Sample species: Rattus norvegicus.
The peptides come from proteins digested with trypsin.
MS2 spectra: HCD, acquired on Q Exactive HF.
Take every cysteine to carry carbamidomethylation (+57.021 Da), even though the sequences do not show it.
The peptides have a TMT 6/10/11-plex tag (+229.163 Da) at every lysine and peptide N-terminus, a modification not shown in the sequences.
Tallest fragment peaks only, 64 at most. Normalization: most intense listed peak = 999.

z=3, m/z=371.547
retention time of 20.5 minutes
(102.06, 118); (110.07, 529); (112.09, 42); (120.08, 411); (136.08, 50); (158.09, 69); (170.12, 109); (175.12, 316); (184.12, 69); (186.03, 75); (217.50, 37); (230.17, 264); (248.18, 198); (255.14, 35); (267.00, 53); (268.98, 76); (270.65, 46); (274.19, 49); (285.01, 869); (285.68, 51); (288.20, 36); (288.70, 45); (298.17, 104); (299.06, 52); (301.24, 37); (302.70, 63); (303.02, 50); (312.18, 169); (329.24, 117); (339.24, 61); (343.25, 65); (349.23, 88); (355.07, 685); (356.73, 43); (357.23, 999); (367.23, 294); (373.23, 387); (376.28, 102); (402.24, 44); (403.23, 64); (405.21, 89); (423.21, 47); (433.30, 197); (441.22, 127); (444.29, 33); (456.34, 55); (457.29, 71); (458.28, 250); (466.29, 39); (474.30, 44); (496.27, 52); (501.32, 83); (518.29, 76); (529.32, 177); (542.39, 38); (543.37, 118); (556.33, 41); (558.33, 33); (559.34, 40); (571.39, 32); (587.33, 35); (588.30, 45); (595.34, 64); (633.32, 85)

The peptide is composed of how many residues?
The peptide has 7 residues.

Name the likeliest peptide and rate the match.
HLDLTER (85%) or HDLTELR (10%)
More than one sequence is compatible with the scan.

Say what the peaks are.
{"E immonium": 102.06, "H immonium": 110.07, "R-NH3 immonium": 112.09, "y1-NH3": 158.09, "y1": 175.12, "b1++": 184.12, "cleaved tag": 230.17, "b3++": 298.17, "a1": 339.24, "b1": 367.23, "y3": 405.21, "y4": 518.29, "b3": 595.34, "y5": 633.32}